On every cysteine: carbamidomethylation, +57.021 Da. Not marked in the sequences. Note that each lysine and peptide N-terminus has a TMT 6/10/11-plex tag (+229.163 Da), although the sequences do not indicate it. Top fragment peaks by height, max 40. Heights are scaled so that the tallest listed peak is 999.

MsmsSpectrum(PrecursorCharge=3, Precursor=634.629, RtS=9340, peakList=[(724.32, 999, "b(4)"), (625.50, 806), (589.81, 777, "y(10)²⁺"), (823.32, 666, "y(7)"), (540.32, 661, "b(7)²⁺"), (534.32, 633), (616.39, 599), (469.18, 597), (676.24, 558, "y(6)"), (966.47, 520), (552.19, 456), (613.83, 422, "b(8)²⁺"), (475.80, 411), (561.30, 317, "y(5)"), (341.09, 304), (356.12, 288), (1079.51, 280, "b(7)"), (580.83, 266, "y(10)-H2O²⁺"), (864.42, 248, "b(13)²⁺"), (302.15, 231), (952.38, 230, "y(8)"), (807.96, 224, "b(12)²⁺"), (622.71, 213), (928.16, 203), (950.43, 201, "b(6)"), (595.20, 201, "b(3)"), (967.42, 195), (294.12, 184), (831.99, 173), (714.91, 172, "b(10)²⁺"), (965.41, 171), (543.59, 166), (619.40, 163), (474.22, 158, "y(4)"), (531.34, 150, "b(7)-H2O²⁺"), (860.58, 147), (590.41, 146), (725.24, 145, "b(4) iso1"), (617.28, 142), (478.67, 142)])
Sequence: FAM[+15.9949]EPEEFDSDALR
Estimated confidence: very high
Molecular formula: C80[13C]4H125N18[15N]O29S
Theoretical neutral mass: 1900.8716 Da
Backbone bonds with an ion: 9 of 13
Species: Rattus norvegicus
Observed mass: 1900.865 Da

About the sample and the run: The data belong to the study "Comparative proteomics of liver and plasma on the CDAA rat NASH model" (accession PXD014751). The origin of the sample is Rattus norvegicus. The sample: strain: Han Wistar (RjHan:WI); time: 12 weeks on diet; diet: CDAA and CSAA animals mixed in one TMT plex. Digestion: trypsin. The measurements used Orbitrap Fusion Lumos as the mass spectrometer and CID for fragmentation. The fragment scans are low resolution (about ±0.5 m/z).